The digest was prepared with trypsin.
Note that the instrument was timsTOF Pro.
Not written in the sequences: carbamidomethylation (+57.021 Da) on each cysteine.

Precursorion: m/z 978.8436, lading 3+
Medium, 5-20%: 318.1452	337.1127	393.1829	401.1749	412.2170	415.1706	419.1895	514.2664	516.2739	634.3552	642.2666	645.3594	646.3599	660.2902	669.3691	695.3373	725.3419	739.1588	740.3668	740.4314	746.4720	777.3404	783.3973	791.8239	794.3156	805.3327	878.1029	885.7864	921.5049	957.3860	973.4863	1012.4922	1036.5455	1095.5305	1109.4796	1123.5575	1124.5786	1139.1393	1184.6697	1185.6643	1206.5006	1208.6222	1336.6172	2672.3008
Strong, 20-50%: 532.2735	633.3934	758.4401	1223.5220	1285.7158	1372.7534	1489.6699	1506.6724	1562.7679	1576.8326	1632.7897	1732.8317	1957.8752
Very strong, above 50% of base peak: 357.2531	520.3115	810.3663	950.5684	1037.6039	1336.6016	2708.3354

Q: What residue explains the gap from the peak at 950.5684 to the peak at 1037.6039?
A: Measured gap 87.0355 versus residue mass 87.0320: a match to serine (S).

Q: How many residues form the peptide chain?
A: Number of residues: 26.

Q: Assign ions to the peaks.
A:
int. PGY 318.15
y3 357.25
int. PGYT 419.19
y4 520.31
int. PGYTI 532.27
y5 633.39
y11-H2O++ 634.36
b6 645.36
int. PGYTIY 695.34
b7-H2O 740.43
y6 746.47
b7 758.44
b8 921.50
y8 950.57
b9 1036.55
y9 1037.60
b10 1123.56
y10 1184.67
y10 isotope 1185.66
y11 1285.72
y12 1372.75
b14 1562.77
b15-NH3 1632.79
b16-H2O 1732.83
y24 2708.34

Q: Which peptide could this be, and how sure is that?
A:
#1 LLPGYTIYDSPDNLSTFSGFLIYPLK | firm, 99%

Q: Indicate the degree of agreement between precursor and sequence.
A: Against the calculated m/z of 978.8440, the error is -0.4 ppm.

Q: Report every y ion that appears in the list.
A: y3, y4, y5, y6, y8, y9, y10, y11, y12 and y24.

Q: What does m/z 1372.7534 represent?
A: Assignment for m/z 1372.7534: y12, i.e. the last 12 residues (STFSGFLIYPLK), charge 1+.